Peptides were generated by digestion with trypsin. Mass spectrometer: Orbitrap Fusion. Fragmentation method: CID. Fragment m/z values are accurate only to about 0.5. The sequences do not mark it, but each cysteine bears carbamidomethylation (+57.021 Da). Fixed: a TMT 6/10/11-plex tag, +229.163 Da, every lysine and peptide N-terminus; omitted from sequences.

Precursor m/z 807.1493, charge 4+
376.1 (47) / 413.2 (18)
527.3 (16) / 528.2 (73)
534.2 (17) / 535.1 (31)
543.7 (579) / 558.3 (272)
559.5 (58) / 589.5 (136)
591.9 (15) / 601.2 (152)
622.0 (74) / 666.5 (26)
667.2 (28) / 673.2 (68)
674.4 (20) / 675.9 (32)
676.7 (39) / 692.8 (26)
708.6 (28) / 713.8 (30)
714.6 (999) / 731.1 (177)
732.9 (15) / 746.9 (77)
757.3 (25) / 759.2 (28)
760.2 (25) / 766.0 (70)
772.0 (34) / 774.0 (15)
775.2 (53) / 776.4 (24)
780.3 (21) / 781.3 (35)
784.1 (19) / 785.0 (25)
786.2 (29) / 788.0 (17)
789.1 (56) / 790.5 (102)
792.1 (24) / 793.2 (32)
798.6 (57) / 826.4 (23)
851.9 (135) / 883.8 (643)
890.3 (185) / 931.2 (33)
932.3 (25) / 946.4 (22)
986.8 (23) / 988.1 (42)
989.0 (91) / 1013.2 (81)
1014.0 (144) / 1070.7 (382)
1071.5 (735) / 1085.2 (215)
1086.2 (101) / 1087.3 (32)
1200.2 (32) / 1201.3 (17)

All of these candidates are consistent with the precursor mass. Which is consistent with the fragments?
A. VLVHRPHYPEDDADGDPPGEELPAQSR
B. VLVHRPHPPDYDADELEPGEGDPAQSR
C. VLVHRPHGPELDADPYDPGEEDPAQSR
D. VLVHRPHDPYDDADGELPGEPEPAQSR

Best fit: C
Matched b and y ion counts: 13 for A, 12 for B, 30 for C and 13 for D.

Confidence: 99%
Peak identities: 543.7 y10^2, 558.3 y5, 559.5 y5+i, 589.5 b14^3, 601.2 y11^2, 673.2 y6, 674.4 y6+i, 714.6 b17^3, 731.1 y13^2, 790.5 b12^2, 851.9 b21^3, 883.8 b14^2, 931.2 y8, 932.3 y8+i, 989.0 b25^3, 1071.5 b17^2, 1085.2 y10, 1086.2 y10+i